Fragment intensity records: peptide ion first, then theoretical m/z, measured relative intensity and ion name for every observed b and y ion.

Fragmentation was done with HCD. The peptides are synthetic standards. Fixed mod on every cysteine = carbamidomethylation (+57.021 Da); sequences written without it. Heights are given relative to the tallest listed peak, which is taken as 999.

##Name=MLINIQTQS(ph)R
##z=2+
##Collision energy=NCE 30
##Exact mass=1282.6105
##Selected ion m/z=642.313
   Product m/z         height          label
--------------------------------------------
      1039.493            390            y_8
       942.508            160            b_8
       926.409            679            y_7
       812.366            240            y_6
       699.282             70            y_5
       585.343            100            b_5
       576.792             40         y_9^2+
       571.224            210            y_4
       520.250             60         y_8^2+
       472.259            220            b_4
       358.216            160            b_3
       245.132            999            b_2
       175.119             80            y_1

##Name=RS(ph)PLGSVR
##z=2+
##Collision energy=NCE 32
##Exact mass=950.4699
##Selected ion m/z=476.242
   Product m/z         height          label
--------------------------------------------
       795.376             20            y_7
       777.365             50            b_7
       678.297             20            b_6
       628.378            999            y_6
       591.265             40            b_5
       534.244             30            b_4
       531.325             20            y_5
       418.241            240            y_4
       324.107            579            b_2
       314.692             30         y_6^2+
       175.119            430            y_1

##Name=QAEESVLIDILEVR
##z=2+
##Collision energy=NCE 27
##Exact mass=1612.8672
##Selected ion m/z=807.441
   Product m/z         height          label
--------------------------------------------
      1485.816             32           y_13
      1414.779            193           y_12
      1285.736            177           y_11
      1156.694            322           y_10
      1069.662            258            y_9
       985.484             16            b_9
       970.593            999            y_8
       870.457             32            b_8
       857.509            677            y_7
       757.373             81            b_7
       744.425            660            y_6
       644.289             81            b_6
       629.398            210            y_5
       545.220             64            b_5
       516.314            177            y_4
       458.188            129            b_4
       403.230            177            y_3
       329.146            193            b_3
       274.187            145            y_2
       200.103            258            b_2
       175.119             81            y_1

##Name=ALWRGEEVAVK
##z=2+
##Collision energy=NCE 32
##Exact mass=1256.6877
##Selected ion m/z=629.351
   Product m/z         height          label
--------------------------------------------
      1111.589            440           b_10
      1073.574             20            y_9
      1012.521            999            b_9
       941.484            370            b_8
       842.416            519            b_7
       731.393             40            y_7
       713.373             70            b_6
       593.833             20        y_10^2+
       545.329             20            y_5
       537.291             30         y_9^2+
       527.309             50            b_4
       506.764             60         b_9^2+
       471.246            140         b_8^2+
       421.711             80         b_7^2+
       416.287             80            y_4
       317.218            140            y_3
       246.181            320            y_2
       185.128             40            b_2
       147.113            529            y_1

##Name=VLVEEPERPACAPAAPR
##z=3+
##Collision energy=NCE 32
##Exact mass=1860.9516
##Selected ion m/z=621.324
   Product m/z         height          label
--------------------------------------------
       910.456             80            y_9
       881.949            140        y_16^2+
       825.407            999        y_15^2+
       775.873            719        y_14^2+
       711.351            380        y_13^2+
       646.830            739        y_12^2+
       582.336             20            y_6
       533.782             40        y_10^2+
       511.299             80            y_5
       441.271             20            b_4
       414.246             10            y_4
       312.228             50            b_3
       272.172             20            y_2
       256.153             30         y_5^2+
       213.160            400            b_2
       175.119             20            y_1

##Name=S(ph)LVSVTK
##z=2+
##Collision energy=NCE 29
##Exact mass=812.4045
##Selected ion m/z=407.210
   Product m/z         height          label
--------------------------------------------
       646.413            150            y_6
       533.329            999            y_5
       434.261            649            y_4
       380.158             20            b_3
       347.229            110            y_3
       281.090             10            b_2
       267.168             40         y_5^2+
       248.160            330            y_2
       147.113            190            y_1

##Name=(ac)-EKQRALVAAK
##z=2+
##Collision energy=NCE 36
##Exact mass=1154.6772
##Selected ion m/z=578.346
   Product m/z         height          label
--------------------------------------------
      1009.579            400            b_9
       984.631             50            y_9
       938.542            649            b_8
       867.505            500            b_7
       856.536            110            y_8
       768.436            430            b_6
       728.478             80            y_7
       655.352            160            b_5
       584.315            140            b_4
       572.377             30            y_6
       505.293             30         b_9^2+
       501.340             20            y_5
       492.819            200         y_9^2+
       469.775             70         b_8^2+
       434.256             90         b_7^2+
       428.772             20         y_8^2+
       428.214             30            b_3
       388.255            150            y_4
       384.722            140         b_6^2+
       328.180            150         b_5^2+
       300.155             20            b_2
       289.187            599            y_3
       218.150            779            y_2
       147.113            999            y_1

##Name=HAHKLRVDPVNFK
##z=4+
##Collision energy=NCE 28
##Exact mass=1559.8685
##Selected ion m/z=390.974
   Product m/z         height          label
--------------------------------------------
       634.355             60        b_11^2+
       608.364             30        y_10^2+
       604.345            220            y_5
       577.333             60        b_10^2+
       544.317             70         y_9^2+
       527.799            210         b_9^2+
       507.293             50            y_4
       487.775             10         y_8^2+
       479.272            240         b_8^2+
       475.277             20        y_12^3+
       423.239             10        b_11^3+
       421.759             10         b_7^2+
       408.224            210            y_3
       405.912             10        y_10^3+
       385.224             20        b_10^3+
       372.225             10         b_6^2+
       352.202            170         b_9^3+
       346.162             30            b_3
       319.851            999         b_8^3+
       302.676             20         y_5^2+
       294.181            100            y_2
       237.632            100         b_4^2+
       209.103            140            b_2
       173.585             60         b_3^2+
       147.113            120            y_1

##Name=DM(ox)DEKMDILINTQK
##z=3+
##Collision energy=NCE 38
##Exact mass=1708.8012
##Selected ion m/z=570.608
   Product m/z         height          label
--------------------------------------------
      1107.470             30            b_9
      1075.582             50            y_9
       994.386            160            b_8
       944.541             80            y_8
       881.302            500            b_7
       829.514             70            y_7
       766.275            120            b_6
       716.430            509            y_6
       635.234             60            b_5
       603.346            999            y_5
       602.342             20        y_10^2+
       507.139            200            b_4
       490.262            899            y_4
       441.154             50         b_7^2+
       383.641             20         b_6^2+
       378.097            180            b_3
       376.219            480            y_3
       275.171            240            y_2
       263.070            290            b_2
       147.113            350            y_1

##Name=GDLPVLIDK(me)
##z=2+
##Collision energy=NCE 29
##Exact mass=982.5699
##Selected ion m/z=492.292
   Product m/z         height          label
--------------------------------------------
       811.529             40            y_7
       698.445            999            y_6
       601.392            220            y_5
       502.324            300            y_4
       482.261             10            b_5
       406.268             80         y_7^2+
       389.239            100            y_3
       383.193             20            b_4
       349.726            819         y_6^2+
       286.140             70            b_3
       276.155            100            y_2
       173.056             50            b_2
       161.128             60            y_1

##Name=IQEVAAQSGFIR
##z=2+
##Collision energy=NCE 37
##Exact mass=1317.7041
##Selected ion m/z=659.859
   Product m/z         height          label
--------------------------------------------
      1205.627             40           y_11
      1077.569            949           y_10
       948.526            549            y_9
       849.458            999            y_8
       778.421            549            y_7
       707.383            270            y_6
       579.325            280            y_5
       492.293            120            y_4
       470.261             30            b_4
       435.271             40            y_3
       425.233             10         y_8^2+
       371.193            519            b_3
       288.203             70            y_2
       242.150            869            b_2
       175.119            320            y_1